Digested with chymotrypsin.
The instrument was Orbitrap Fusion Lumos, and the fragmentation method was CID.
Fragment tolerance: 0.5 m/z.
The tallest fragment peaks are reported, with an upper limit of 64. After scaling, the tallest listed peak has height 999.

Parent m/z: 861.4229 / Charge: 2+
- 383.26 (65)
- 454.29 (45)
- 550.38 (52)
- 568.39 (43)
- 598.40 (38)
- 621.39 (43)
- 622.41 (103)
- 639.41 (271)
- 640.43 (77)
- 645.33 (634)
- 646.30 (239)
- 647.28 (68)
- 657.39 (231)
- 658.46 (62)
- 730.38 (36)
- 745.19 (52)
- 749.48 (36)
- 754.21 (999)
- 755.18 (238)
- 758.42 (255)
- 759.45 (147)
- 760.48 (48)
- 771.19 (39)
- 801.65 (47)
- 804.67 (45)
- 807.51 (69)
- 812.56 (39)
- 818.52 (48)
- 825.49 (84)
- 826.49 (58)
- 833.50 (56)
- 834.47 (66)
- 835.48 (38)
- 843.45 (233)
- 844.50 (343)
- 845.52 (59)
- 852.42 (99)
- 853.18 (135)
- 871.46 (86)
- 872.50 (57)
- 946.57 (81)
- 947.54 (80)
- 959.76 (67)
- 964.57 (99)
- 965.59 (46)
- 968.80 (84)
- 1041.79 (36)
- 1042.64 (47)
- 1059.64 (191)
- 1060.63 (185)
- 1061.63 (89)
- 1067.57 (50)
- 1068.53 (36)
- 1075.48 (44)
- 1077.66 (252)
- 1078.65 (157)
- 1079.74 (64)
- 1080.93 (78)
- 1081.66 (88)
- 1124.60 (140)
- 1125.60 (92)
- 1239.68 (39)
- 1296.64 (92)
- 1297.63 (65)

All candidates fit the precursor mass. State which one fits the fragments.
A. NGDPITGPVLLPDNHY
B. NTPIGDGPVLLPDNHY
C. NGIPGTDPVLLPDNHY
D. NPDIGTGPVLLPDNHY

Answer: B

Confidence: confident
Assigned peaks:
  598.40 b(6)
  645.33 y(5)
  646.30 y(5) isotope
  754.21 y(14)++
  758.42 y(6)
  759.45 y(6) isotope
  833.50 b(9)-H2O
  834.47 b(9)-NH3
  835.48 b(9)-NH3 isotope
  852.42 parent-H2O++
  871.46 y(7)
  872.50 y(7) isotope
  946.57 b(10)-H2O
  964.57 b(10)
  965.59 b(10) isotope
  1059.64 b(11)-H2O
  1067.57 y(9)
  1068.53 y(9) isotope
  1077.66 b(11)
  1078.65 b(11) isotope
  1124.60 y(10)
  1125.60 y(10) isotope
  1239.68 y(11)
  1296.64 y(12)
  1297.63 y(12) isotope